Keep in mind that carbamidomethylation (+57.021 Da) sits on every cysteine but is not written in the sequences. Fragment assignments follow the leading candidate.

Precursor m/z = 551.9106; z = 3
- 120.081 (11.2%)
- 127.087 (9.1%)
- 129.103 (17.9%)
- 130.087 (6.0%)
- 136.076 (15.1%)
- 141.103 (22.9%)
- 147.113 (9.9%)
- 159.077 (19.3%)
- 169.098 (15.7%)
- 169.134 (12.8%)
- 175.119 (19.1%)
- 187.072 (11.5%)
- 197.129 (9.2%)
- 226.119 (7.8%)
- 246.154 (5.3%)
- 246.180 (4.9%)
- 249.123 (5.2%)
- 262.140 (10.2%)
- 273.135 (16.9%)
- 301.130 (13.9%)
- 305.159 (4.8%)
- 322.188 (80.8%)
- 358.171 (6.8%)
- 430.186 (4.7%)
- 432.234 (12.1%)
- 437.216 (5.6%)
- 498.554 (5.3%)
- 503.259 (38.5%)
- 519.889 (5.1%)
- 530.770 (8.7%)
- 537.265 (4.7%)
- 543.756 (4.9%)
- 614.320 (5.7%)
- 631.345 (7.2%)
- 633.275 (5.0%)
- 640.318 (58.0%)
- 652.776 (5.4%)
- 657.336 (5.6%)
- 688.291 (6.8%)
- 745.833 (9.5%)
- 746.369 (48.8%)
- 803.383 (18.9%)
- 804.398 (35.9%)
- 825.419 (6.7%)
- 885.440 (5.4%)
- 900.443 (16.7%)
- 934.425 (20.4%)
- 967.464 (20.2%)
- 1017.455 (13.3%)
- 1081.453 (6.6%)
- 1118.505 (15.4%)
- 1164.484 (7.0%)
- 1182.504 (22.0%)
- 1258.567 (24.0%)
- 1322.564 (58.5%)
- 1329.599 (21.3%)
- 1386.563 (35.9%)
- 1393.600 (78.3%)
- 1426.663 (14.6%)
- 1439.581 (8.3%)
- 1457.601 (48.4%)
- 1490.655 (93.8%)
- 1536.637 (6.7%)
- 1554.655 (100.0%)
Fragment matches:
| m/z | ion |
|---|---|
| 136.076 | immonium Y |
| 169.134 | a2 |
| 175.119 | y1 |
| 197.129 | b2 |
| 226.119 | int. PAG |
| 503.259 | y4 |
| 640.318 | y5 |
| 803.383 | y6 |
| 934.425 | y7 |
| 1017.455 | y8-64 |
| 1081.453 | y8 |
| 1118.505 | y9-64 |
| 1182.504 | y9 |
| 1322.564 | y11-64 |
| 1386.563 | y11 |
| 1393.600 | y12-64 |
| 1439.581 | y12-18 |
| 1457.601 | y12 |
| 1490.655 | y13-64 |
| 1536.637 | y13-18 |
| 1554.655 | y13 |
Peptide matches:
1. VPAGM(ox)TM(ox)MYHAQER (prob. 95%)
Formula: C68H108N20O22S3; Theoretical neutral mass: 1652.7109 Da; Explained intensity: 55%; Bonds covered: 10 of 13; Observed mass: 1652.710 Da

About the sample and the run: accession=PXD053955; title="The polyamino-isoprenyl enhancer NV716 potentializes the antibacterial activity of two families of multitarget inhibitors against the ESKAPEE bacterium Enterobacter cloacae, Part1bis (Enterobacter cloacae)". organism=Enterobacter cloacae. Protease used: trypsin. The spectra were recorded on Q Exactive Plus. Fragments with a clear isotope pattern were recalculated as singly charged ions.